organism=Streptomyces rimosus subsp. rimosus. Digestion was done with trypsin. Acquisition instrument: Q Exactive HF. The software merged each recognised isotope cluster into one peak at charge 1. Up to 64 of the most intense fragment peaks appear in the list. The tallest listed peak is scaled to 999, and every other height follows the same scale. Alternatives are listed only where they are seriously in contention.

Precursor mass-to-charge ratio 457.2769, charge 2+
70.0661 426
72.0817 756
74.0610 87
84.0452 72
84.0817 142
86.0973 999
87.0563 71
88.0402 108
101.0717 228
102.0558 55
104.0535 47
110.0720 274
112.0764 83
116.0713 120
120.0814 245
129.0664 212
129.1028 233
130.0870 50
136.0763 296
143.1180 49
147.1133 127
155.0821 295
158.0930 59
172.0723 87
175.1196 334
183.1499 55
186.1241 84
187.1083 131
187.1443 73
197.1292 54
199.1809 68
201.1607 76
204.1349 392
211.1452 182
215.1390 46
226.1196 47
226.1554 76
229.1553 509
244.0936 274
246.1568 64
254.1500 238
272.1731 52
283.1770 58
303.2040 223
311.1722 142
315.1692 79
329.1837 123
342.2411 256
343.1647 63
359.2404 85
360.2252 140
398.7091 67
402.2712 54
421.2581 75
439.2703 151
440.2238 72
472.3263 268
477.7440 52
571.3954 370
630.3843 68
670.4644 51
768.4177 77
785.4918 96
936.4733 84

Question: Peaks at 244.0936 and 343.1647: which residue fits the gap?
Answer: Observed difference: 99.0711. Matching residue: valine (V). Residue mass: 99.0684.

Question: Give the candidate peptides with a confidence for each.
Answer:
1) GADVVLLAR: secure, 99%

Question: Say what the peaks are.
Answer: L/I immonium = 86.0973 | V immonium = 72.0817 | y5 = 571.3954 | y1 = 175.1196 | b3 = 244.0936 | y4 = 472.3263 | a2 = 101.0717 | b2 = 129.0664 | D immonium = 88.0402 | y7 = 785.4918 | y3 = 359.2404 | a4 = 315.1692 | y2 = 246.1568 | b4 = 343.1647 | y1-NH3 = 158.0930 | y6 = 670.4644